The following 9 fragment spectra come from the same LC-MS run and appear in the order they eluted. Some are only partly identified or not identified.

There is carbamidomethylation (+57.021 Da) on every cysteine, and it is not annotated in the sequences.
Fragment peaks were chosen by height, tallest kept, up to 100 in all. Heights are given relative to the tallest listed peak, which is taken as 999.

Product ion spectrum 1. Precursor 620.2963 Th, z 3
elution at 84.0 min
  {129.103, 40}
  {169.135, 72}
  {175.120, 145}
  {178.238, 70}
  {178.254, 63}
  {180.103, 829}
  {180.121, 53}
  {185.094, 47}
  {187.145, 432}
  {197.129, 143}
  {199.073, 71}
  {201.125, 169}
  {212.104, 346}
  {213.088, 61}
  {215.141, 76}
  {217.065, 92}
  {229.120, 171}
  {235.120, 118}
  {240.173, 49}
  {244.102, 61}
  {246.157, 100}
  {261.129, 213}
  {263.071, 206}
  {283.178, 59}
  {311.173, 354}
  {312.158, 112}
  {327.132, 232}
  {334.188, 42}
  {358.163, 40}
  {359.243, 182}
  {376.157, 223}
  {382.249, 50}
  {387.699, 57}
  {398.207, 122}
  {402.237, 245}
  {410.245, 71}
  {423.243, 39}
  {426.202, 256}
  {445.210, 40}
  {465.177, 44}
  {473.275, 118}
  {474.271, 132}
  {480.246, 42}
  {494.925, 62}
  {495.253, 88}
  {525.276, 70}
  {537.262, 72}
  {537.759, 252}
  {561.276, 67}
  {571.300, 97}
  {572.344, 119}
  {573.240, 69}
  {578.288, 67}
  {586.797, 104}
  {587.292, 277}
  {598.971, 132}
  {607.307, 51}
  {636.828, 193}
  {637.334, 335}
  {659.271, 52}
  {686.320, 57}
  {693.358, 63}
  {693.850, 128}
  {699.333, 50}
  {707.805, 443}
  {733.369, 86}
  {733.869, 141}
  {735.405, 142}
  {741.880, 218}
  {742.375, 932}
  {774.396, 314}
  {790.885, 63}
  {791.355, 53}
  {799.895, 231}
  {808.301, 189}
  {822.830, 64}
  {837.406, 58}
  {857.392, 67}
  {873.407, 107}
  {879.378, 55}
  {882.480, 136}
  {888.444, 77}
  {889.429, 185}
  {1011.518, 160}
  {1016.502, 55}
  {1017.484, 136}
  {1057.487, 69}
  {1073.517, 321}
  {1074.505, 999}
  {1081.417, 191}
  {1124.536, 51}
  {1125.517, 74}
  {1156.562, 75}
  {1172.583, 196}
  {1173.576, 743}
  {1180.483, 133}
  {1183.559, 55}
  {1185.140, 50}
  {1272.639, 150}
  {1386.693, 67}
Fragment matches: {"175.120": "y(1)+ +R", "246.157": "y(2)+ +A", "359.243": "y(3)+ +I", "180.121": "y(3)++", "474.271": "y(4)+ +D", "637.334": "y(5)+ +Y", "774.396": "y(6)+ +H", "387.699": "y(6)++", "889.429": "y(7)+ +N(deam)", "445.210": "y(7)++", "1017.484": "y(8)+ +Q", "1074.505": "y(9)+ +G", "537.759": "y(9)++", "1173.576": "y(10)+ +V", "587.292": "y(10)++", "1272.639": "y(11)+ +V", "636.828": "y(11)++", "1386.693": "y(12)+ +N", "693.850": "y(12)++", "742.375": "y(13)++ +P", "495.253": "y(13)+++", "799.895": "y(14)++ +D", "873.407": "y(15)++ +M(ox)", "261.129": "b(2)+ +IM(ox)", "376.157": "b(3)+ +D", "686.320": "b(6)+ +PNV", "1057.487": "y(9)-NH3+", "1156.562": "y(10)-NH3+", "578.288": "y(10)-H2O++", "733.369": "y(13)-H2O++", "733.869": "y(13)-NH3++", "790.885": "y(14)-H2O++", "197.129": "b(2)-CH4SO+", "312.158": "b(3)-CH4SO+", "598.971": "p-CH4SO+++", "185.094": "int DP-CO", "201.125": "int DI-CO", "212.104": "int PN", "213.088": "int DP", "229.120": "int DI", "263.071": "int M(ox)D", "311.173": "int PNV", "327.132": "int DPN", "410.245": "int PNVV", "426.202": "int DPNV"}
Top hit: IM(ox)DPNVVGQN(deam)HYDIAR
Chance of being right: 95%
Other contenders: -
Modified residues: oxidation on M2 and deamidation on N10
Monoisotopic mass: 1857.8679 Da
Precursor error: -0.5 ppm
Intensity explained: 59%
Protein match: ATP synthase subunit beta, mitochondrial (atp-2, P46561)
Observed mass: 1857.867 Da

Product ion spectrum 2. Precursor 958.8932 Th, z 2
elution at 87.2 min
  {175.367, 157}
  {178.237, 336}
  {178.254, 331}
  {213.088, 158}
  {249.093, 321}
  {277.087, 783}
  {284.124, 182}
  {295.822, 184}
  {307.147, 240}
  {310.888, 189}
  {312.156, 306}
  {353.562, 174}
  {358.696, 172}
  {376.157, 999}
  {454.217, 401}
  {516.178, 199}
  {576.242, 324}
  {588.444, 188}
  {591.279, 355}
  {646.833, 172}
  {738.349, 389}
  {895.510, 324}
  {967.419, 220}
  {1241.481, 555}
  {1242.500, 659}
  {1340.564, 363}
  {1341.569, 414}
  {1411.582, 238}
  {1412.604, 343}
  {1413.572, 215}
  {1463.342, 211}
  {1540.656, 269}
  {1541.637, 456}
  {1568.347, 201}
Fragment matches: {"307.147": "y(2)+ +CK", "454.217": "y(3)+ +F", "591.279": "y(4)+ +H", "738.349": "y(5)+ +F", "967.419": "y(7)+ +ND", "1241.481": "y(9)+ +CN", "1340.564": "y(10)+ +V", "1411.582": "y(11)+ +A", "1540.656": "y(12)+ +E", "277.087": "b(2)+ +M(ox)E", "376.157": "b(3)+ +V", "576.242": "b(5)+ +EA", "213.088": "b(2)-CH4SO+", "312.156": "b(3)-CH4SO+", "249.093": "a(2)+", "1341.569": "y(10)+ iso1"}
Top hit: M(ox)EVEAVCNNDFHFCK at M+1
Chance of being right: 99%
Other contenders: -
Modified residues: oxidation on M1
Monoisotopic mass: 1914.7699 Da
Intensity explained: 57%
Protein match: Vitellogenin-6 (vit-6, P18948)
Observed mass: 1915.772 Da (M+1 peak)

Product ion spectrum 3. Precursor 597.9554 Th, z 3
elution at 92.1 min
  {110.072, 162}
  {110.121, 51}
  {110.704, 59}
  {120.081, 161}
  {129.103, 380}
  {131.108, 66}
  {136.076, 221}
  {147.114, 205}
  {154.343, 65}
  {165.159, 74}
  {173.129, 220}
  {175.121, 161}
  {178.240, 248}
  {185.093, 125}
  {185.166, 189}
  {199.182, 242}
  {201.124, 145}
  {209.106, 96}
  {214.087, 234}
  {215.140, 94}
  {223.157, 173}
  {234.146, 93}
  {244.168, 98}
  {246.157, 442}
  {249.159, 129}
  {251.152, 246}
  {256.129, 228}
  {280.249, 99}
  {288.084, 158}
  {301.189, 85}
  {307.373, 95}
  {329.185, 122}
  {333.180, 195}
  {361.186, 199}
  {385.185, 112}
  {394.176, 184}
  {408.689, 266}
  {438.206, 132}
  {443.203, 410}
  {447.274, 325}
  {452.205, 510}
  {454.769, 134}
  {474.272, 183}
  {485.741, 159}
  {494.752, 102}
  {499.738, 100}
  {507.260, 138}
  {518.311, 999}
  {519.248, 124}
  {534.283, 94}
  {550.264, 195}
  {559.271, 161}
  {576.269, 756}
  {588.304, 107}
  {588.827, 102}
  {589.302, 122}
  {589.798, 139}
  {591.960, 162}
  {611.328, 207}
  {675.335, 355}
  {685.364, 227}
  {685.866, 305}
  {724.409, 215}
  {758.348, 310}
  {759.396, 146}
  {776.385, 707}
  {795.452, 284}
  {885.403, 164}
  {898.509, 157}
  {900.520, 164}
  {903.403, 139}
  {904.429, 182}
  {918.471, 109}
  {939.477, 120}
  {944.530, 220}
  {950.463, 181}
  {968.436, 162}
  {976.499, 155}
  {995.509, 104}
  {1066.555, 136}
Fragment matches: {"147.114": "y(1)+ +K", "333.180": "y(3)+ +GE", "519.248": "y(5)+ +AD", "576.269": "y(6)+ +G", "675.335": "y(7)+ +V", "776.385": "y(8)+ +T", "976.499": "y(10)+ +SI", "394.176": "b(3)+ +(fo)-LHD", "507.260": "b(4)+ +L", "408.689": "b(7)++ +HGD", "903.403": "b(8)+ +S", "452.205": "b(8)++", "559.271": "b(10)++ +IT", "129.103": "y(1)-H2O+", "885.403": "b(8)-H2O+", "443.203": "b(8)-H2O++", "499.738": "b(9)-H2O++", "550.264": "b(10)-H2O++", "251.152": "a(2)+", "591.960": "p-H2O+++", "329.185": "int TVGA", "110.072": "H immonium"}
Top hit: (fo)-LHDLHGDSITVGADGEK
Chance of being right: 75%
Other contenders: anything else, probability 25%
Observed mass: 1790.844 Da

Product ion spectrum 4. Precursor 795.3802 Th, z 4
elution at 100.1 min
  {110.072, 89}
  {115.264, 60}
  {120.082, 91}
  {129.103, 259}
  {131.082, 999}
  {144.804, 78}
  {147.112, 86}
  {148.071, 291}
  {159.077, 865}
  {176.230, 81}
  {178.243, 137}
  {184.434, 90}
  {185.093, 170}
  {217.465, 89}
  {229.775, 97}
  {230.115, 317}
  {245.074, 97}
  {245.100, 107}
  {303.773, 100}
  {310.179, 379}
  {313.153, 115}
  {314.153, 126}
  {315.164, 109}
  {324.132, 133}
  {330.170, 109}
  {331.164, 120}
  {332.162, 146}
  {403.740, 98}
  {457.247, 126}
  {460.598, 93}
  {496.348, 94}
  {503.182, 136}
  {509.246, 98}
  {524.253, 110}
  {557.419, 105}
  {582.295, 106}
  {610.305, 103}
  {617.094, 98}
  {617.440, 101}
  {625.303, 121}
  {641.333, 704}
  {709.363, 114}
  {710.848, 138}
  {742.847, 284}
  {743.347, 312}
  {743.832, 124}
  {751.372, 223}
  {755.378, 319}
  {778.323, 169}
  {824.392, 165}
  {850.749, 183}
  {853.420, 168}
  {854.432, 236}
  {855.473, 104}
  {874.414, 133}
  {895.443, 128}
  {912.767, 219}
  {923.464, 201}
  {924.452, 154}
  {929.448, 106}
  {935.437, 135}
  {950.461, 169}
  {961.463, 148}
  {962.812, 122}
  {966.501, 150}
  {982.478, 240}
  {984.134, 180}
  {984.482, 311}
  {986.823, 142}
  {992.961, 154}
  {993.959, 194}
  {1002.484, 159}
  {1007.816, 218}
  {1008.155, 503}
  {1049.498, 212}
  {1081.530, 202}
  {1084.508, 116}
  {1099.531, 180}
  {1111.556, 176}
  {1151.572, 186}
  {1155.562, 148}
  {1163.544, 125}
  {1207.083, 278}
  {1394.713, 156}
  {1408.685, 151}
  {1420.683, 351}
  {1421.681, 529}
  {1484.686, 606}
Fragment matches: {"147.112": "y(1)+ +K", "310.179": "y(2)+ +Y", "457.247": "y(3)+ +F", "641.333": "y(5)+ +PS", "755.378": "y(6)+ +N", "854.432": "y(7)+ +V", "1111.556": "y(9)+ +EQ", "1484.686": "y(12)+ +PM(ox)E", "742.847": "y(12)++", "935.437": "y(15)++ +EQK", "992.961": "y(16)++ +D", "1049.498": "y(17)++ +L", "159.077": "b(2)+ +SA", "230.115": "b(3)+ +A", "331.164": "b(4)+ +T", "982.478": "b(10)+", "1081.530": "b(11)+ +V", "129.103": "y(1)-H2O+", "313.153": "b(4)-H2O+", "1420.683": "b(14)-H2O+", "1421.681": "b(14)-NH3+", "710.848": "b(14)-H2O++", "961.463": "b(18)-NH3++", "131.082": "a(2)+", "185.093": "int PS", "314.153": "int PSF-H2O", "324.132": "int DAH", "330.170": "int TLD", "332.162": "int PSF", "503.182": "int PM(ox)EE", "110.072": "H immonium", "120.082": "F immonium", "743.347": "y(12)++ iso1"}
Top hit: SAATLDAHSQVLDEQKPM(ox)EEQVNPSFYK
Chance of being right: 85%
Other contenders: SAATLDAHSQVLDEQKP(ox)MEEQVNPSFYK, probability 10%
Too few site-determining ions to place the modification firmly.
Modified residues: oxidation on M18
Monoisotopic mass: 3177.4925 Da
Precursor error: -0.2 ppm
Intensity explained: 53%
Protein match: Glutamate dehydrogenase (gdh-1, Q23621)
Observed mass: 3177.492 Da

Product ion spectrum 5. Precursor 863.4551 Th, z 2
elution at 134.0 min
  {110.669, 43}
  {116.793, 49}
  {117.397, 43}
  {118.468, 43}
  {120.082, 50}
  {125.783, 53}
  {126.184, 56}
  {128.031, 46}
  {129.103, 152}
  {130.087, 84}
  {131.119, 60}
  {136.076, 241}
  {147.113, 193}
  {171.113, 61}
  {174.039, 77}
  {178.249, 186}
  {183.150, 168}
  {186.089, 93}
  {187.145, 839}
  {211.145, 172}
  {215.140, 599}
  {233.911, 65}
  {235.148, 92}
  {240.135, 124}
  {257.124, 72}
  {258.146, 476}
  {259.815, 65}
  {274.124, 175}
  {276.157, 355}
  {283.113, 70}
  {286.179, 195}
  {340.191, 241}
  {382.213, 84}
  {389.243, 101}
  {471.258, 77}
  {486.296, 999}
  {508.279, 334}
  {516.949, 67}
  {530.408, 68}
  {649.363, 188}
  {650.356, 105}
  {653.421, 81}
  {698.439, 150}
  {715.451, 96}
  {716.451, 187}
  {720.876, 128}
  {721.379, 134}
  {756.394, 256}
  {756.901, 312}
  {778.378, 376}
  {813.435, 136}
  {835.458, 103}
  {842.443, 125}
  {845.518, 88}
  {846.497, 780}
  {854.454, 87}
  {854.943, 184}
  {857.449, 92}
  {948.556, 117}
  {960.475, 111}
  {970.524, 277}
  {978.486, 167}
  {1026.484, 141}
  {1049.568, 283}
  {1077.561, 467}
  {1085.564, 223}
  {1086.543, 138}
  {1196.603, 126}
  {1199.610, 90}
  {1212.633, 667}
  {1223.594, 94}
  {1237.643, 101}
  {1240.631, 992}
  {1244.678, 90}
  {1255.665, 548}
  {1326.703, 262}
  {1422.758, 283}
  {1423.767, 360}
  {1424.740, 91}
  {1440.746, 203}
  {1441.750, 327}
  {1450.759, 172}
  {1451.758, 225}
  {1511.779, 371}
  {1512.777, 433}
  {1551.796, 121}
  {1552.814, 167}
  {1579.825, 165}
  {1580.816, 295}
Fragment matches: {"147.113": "y(1)+ +K", "276.157": "y(2)+ +E", "389.243": "y(3)+ +L", "486.296": "y(4)+ +P", "649.363": "y(5)+ +Y", "835.458": "y(7)+ +SV", "948.556": "y(8)+ +L", "1085.564": "y(9)+ +D(na)", "1255.665": "y(11)+ +GL", "1326.703": "y(12)+ +A", "1440.746": "y(13)+ +N", "720.876": "y(13)++", "1511.779": "y(14)+ +A", "756.394": "y(14)++", "215.140": "b(2)+ +TL", "286.179": "b(3)+ +A", "471.258": "b(5)+ +NA", "778.378": "b(8)+ +GLD(na)", "978.486": "b(10)+ +LS", "1077.561": "b(11)+ +V", "1240.631": "b(12)+ +Y", "1450.759": "b(14)+ +PL", "1579.825": "b(15)+ +E", "129.103": "y(1)-H2O+", "130.087": "y(1)-NH3+", "258.146": "y(2)-H2O+", "1237.643": "y(11)-H2O+", "1422.758": "y(13)-H2O+", "382.213": "b(4)-H2O+", "960.475": "b(10)-H2O+", "1223.594": "b(12)-NH3+", "187.145": "a(2)+", "1049.568": "a(11)+", "1212.633": "a(12)+", "854.454": "p-H2O++", "854.943": "p-NH3++", "171.113": "int GL", "183.150": "int PL-CO", "186.089": "int AN", "211.145": "int PL", "257.124": "int ANA", "340.191": "int PLE", "136.076": "Y immonium", "721.379": "y(13)++ iso1", "756.901": "y(14)++ iso1", "1423.767": "y(13)-H2O+ iso1", "1441.750": "y(13)+ iso1", "1451.758": "b(14)+ iso1", "1512.777": "y(14)+ iso1", "1580.816": "b(15)+ iso1"}
Top hit: TLANAGLDLSVYPLEK with a sodium ion in place of a proton (+21.982 Da); the site is not settled
Chance of being right: 90%
Other contenders: -
Protein match: Vitellogenin-6 (vit-6, P18948)
Observed mass: 1724.896 Da

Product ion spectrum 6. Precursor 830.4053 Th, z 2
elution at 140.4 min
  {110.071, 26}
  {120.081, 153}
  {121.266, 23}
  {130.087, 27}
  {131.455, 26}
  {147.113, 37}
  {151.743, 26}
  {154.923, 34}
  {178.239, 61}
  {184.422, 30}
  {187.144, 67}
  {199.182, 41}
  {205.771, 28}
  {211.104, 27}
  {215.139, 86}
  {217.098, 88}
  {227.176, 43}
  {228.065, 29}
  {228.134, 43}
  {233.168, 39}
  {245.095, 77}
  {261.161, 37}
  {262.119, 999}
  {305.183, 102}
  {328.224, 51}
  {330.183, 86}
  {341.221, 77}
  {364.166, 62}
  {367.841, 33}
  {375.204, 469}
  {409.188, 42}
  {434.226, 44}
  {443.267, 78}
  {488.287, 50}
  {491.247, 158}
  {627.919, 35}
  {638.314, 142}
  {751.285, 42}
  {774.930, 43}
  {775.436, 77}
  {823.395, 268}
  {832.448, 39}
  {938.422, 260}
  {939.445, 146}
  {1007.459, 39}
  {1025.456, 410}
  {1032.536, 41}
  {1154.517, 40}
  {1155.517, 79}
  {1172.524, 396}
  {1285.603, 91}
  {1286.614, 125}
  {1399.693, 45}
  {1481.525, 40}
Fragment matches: {"147.113": "y(1)+ +K", "305.183": "y(3)+ +SA", "434.226": "y(4)+ +E", "491.247": "y(5)+ +G", "638.314": "y(6)+ +F", "823.395": "y(8)+ +GQ", "938.422": "y(9)+ +N(deam)", "1025.456": "y(10)+ +S", "1172.524": "y(11)+ +F", "1285.603": "y(12)+ +L", "262.119": "b(2)+ +FN", "375.204": "b(3)+ +L", "488.287": "b(4)+ +L", "130.087": "y(1)-NH3+", "1154.517": "y(11)-H2O+", "245.095": "b(2)-NH3+", "199.182": "int LL-CO", "227.176": "int LL", "228.134": "int NL", "261.161": "int LF", "341.221": "int NLL", "120.081": "F immonium", "1286.614": "y(12)+ iso1"}
Top hit: FNLLFSN(deam)GQFGESAK
Chance of being right: 99%
Other contenders: -
Modified residues: deamidation on N7
Monoisotopic mass: 1658.7940 Da
Precursor error: +1.2 ppm
Intensity explained: 72%
Protein match: Probable clathrin heavy chain 1 (chc-1, P34574)
Observed mass: 1658.796 Da

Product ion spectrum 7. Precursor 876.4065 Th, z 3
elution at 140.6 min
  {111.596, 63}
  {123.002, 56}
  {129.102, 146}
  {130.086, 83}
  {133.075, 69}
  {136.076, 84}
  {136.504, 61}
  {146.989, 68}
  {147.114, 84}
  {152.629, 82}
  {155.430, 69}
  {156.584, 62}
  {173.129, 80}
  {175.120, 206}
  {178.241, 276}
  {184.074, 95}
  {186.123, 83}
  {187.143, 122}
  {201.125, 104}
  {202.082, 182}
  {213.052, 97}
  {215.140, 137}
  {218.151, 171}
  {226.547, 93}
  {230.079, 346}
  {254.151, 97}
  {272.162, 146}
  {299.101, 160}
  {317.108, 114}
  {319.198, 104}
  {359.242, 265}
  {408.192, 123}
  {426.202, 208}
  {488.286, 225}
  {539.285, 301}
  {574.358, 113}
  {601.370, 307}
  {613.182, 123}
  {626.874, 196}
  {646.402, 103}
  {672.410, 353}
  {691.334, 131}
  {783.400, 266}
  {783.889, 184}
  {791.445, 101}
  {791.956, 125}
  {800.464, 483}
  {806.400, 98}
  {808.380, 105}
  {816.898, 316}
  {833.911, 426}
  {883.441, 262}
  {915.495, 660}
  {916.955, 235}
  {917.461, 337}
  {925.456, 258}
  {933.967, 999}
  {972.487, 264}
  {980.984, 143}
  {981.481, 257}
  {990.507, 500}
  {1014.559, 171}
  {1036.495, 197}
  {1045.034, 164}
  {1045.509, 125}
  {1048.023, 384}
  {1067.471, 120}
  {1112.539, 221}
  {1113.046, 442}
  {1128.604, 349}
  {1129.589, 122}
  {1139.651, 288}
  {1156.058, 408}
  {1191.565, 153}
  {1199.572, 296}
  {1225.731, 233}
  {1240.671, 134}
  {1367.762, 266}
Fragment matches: {"175.120": "y(1)+ +R", "359.242": "y(3)+ +AL", "488.286": "y(4)+ +E", "601.370": "y(5)+ +L", "672.410": "y(6)+ +A", "800.464": "y(7)+ +Q", "915.495": "y(8)+ +D", "1014.559": "y(9)+ +V", "1128.604": "y(10)+ +N", "833.911": "y(15)++", "883.441": "y(16)++ +V", "933.967": "y(17)++ +T", "990.507": "y(18)++ +I", "1048.023": "y(19)++ +D", "1112.539": "y(20)++ +E", "1156.058": "y(21)++ +S", "1199.572": "y(22)++ +S", "230.079": "b(2)+ +DN", "317.108": "b(3)+ +S", "925.456": "y(17)-NH3++", "213.052": "b(2)-NH3+", "299.101": "b(3)-H2O+", "202.082": "a(2)+", "173.129": "int TV-CO", "187.143": "int IT-CO", "201.125": "int TV", "215.140": "int IT", "1113.046": "y(20)++ iso1"}
Top hit: DNSSEDITVTGQTENVDQALEALR, carrying a sodium ion in place of a proton (+21.982 Da) at an undetermined site
Chance of being right: 90%
Other contenders: -
Protein match: K Homology domain-containing protein (vgln-1, Q17832)
Observed mass: 2626.198 Da

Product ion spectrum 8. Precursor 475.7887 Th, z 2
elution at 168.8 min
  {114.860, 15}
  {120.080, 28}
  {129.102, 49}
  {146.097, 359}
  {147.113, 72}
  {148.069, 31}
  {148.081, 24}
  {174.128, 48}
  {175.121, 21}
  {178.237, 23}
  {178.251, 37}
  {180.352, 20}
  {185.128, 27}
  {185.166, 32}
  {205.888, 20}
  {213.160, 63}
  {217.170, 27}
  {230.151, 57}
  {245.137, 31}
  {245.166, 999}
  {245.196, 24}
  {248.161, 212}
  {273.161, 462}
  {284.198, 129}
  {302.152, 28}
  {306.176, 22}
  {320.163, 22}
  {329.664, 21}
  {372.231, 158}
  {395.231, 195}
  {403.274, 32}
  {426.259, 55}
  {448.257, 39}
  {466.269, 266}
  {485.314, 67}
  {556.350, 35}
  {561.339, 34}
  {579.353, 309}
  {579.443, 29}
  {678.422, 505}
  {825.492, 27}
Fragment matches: {"147.113": "y(1)+ +K", "248.161": "y(2)+ +T", "395.231": "y(3)+ +F", "466.269": "y(4)+ +A", "579.353": "y(5)+ +I", "678.422": "y(6)+ +V", "825.492": "y(7)+ +F", "273.161": "b(2)+ +(+26)-VF", "372.231": "b(3)+ +V", "485.314": "b(4)+ +I", "556.350": "b(5)+ +A", "129.102": "y(1)-H2O+", "230.151": "y(2)-H2O+", "448.257": "y(4)-H2O+", "561.339": "y(5)-H2O+", "245.166": "a(2)+", "185.128": "int IA", "185.166": "int VI-CO", "213.160": "int VI", "284.198": "int VIA", "302.152": "int AFT-H2O", "320.163": "int AFT", "120.080": "F immonium"}
Top hit: (+26)-VFVIAFTK
Chance of being right: 85%
Other contenders: anything else, probability 15%
Modified residues: an acetaldehyde adduct on the N-terminus
Monoisotopic mass: 949.5637 Da
Precursor error: -0.9 ppm
Intensity explained: 82%
Protein match: Small ribosomal subunit protein eS1 (rps-3A, P48154)
Observed mass: 949.563 Da

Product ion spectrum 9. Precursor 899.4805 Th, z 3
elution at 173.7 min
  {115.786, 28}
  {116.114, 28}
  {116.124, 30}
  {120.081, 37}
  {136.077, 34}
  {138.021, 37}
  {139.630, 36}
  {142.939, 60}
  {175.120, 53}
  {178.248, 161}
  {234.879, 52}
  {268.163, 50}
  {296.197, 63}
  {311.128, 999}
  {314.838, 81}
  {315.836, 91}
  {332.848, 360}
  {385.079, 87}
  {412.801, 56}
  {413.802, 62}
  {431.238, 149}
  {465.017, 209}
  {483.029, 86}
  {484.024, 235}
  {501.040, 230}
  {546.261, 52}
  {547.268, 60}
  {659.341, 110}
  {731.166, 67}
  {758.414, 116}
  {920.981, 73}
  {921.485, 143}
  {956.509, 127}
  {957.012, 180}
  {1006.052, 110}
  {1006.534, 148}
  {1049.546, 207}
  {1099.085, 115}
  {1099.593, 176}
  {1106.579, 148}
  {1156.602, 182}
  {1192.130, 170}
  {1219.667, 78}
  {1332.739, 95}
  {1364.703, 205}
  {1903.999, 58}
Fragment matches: {"175.120": "y(1)+ +R", "431.238": "y(4)+ +ANA", "546.261": "y(5)+ +D", "659.341": "y(6)+ +L", "758.414": "y(7)+ +V", "921.485": "y(8)+ +Y", "1049.546": "y(9)+ +Q", "1364.703": "y(12)+ +PAF", "920.981": "y(16)++", "956.509": "y(17)++ +A", "1006.052": "y(18)++ +V", "1099.085": "y(20)++ +VS", "1156.602": "y(21)++ +D", "1192.130": "y(22)++ +A", "1106.579": "b(11)+", "1219.667": "b(12)+ +L", "1332.739": "b(13)+ +L", "296.197": "b(3)-H2O+", "120.081": "F immonium", "136.077": "Y immonium", "957.012": "y(17)++ iso1", "1099.593": "y(20)++ iso1"}
Top hit: LSLADVSVALDLLPAFQYVLDANAR + a sodium ion in place of a proton (+21.982 Da) (site open)
Chance of being right: 90%
Other contenders: -
Protein match: Probable elongation factor 1-gamma (eef-1G, P54412)
Observed mass: 2695.420 Da

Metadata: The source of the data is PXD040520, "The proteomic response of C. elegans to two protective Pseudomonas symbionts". Taxon: Caenorhabditis elegans. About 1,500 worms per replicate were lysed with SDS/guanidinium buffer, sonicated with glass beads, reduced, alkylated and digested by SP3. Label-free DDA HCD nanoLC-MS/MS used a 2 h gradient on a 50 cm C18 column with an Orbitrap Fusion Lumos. Sample conditions: material: whole body; genotype: wild type; treatment: Pseudomonas lurida MYb11; time: 12 h post L4 (young adult); medium: peptone-free medium plates. Digestion of the proteins employed trypsin. Fragmentation was carried out by HCD, with Orbitrap Fusion Lumos as the instrument.